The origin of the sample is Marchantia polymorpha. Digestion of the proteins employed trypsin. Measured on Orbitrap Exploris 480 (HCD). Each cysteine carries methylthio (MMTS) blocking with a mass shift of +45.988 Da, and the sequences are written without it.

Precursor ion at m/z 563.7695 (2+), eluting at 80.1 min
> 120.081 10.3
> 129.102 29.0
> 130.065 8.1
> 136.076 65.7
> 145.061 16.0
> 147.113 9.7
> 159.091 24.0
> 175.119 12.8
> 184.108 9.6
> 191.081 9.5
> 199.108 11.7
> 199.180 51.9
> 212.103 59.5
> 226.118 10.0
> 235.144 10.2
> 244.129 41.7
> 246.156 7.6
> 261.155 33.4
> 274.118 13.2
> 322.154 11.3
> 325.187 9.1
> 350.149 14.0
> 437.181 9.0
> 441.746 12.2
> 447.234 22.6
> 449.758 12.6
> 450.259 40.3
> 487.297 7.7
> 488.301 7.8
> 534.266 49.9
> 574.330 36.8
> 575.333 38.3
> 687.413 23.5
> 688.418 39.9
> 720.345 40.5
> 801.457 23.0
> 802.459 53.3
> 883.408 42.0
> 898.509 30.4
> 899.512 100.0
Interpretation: SGVYWSWNK (confident)
Formula: C54H71N13O14; Calculated monoisotopic mass: 1125.5243 Da; Share of listed intensity explained: 37%; Organism: Marchantia polymorpha; Neutral mass: 1125.524 Da
Identified fragments:
129.102: y1-H2O
136.076: imm. Y
145.061: b2
147.113: y1
159.091: imm. W
226.118: b3-H2O
244.129: b3
261.155: y2
437.181: int(YWS)
447.234: y3
534.266: y4
720.345: y5
883.408: y6
Likely interfering peptide: LIPNISQLAR, charge 2, m/z 562.84; its peaks: y1 175.119, y2 246.156, y4 487.297, y5 574.330, y6 687.413, y7 801.457, y8 898.509